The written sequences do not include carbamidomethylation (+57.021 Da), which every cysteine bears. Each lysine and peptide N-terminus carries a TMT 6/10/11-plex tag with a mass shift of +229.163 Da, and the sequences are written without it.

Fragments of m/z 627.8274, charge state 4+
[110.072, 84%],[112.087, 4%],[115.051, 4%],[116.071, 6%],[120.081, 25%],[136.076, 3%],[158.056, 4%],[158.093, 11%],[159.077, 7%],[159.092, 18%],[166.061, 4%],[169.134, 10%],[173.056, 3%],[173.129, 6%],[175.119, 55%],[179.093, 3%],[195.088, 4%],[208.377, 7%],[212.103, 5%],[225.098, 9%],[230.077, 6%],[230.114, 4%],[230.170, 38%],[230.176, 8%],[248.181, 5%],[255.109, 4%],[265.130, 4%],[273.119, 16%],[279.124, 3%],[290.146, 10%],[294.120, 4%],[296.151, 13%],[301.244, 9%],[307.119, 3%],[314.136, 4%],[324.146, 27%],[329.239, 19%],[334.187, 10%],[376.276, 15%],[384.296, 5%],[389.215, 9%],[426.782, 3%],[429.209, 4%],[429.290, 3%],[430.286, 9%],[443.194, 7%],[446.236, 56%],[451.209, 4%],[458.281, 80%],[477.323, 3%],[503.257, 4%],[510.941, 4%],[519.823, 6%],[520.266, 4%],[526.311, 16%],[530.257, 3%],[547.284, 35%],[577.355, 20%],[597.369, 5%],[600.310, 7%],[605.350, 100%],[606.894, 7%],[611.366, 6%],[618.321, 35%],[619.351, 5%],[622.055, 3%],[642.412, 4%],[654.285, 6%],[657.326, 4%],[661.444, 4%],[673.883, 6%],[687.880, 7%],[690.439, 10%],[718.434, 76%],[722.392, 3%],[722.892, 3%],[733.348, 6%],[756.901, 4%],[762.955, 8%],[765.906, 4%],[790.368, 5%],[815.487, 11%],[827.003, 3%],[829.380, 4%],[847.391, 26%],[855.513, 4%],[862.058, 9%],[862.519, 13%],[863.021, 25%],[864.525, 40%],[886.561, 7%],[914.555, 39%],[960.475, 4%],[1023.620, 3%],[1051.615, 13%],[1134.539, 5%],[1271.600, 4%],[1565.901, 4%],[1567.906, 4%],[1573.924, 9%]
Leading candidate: VEFLPVHWHSSLGGDATGVDR (0.99)
Modified residues: only the fixed ones
Chemical formula: C110[13C]4H171N30[15N]O33
Theoretical neutral mass: 2507.2760 Da
Precursor mass error: +1.8 ppm
Intensity explained: 77%
Cleavages seen: 19 of 20
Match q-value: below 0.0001
Protein: SEC23-interacting protein (SEC23IP, Q9Y6Y8)
Location: 495-515
Precursor neutral mass: 2507.280 Da
Ion assignments:
m/z 175.119: y1+ +R
m/z 290.146: y2+ +D
m/z 389.215: y3+ +V
m/z 446.236: y4+ +G
m/z 547.284: y5+ +T
m/z 618.321: y6+ +A
m/z 733.348: y7+ +D
m/z 790.368: y8+ +G
m/z 847.391: y9+ +G
m/z 960.475: y10+ +L
m/z 1134.539: y12+ +SS
m/z 1271.600: y13+ +H
m/z 329.239: b1+ +V
m/z 458.281: b2+ +E
m/z 605.350: b3+ +F
m/z 718.434: b4+ +L
m/z 815.487: b5+ +P
m/z 914.555: b6+ +V
m/z 1051.615: b7+ +H
m/z 526.311: b7++
m/z 619.351: b8++ +W
m/z 687.880: b9++ +H
m/z 158.093: y1-NH3+
m/z 273.119: y2-NH3+
m/z 429.209: y4-NH3+
m/z 530.257: y5-NH3+
m/z 600.310: y6-H2O+
m/z 829.380: y9-H2O+
m/z 722.392: b10-H2O++
m/z 765.906: b11-H2O++
m/z 301.244: a1+
m/z 430.286: a2+
m/z 577.355: a3+
m/z 690.439: a4+
m/z 886.561: a6+
m/z 1023.620: a7+
m/z 115.051: int(GG)
m/z 159.077: int(TG)
m/z 173.056: int(GD)
m/z 212.103: int(ATG-H2O)
m/z 225.098: int(HS)
m/z 230.077: int(GGD)
m/z 230.114: int(ATG)
m/z 296.151: int(HW-CO)
m/z 324.146: int(HW)
m/z 334.187: int(PVH)
m/z 520.266: int(PVHW)
m/z 657.326: int(PVHWH)
m/z 110.072: Imm-H
m/z 112.087: Imm-R-NH3
m/z 120.081: Imm-F
m/z 159.092: Imm-W
m/z 230.170: cleaved tag
m/z 722.892: b10-H2O++ isotope

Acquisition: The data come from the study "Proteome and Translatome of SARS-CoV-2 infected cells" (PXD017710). In terms of species, the sample is from Homo sapiens. Sample conditions: run type: fraction series; material: cells; fraction: 7. The digesting enzyme was trypsin. Mass spectrometer Q Exactive HF, fragmentation HCD.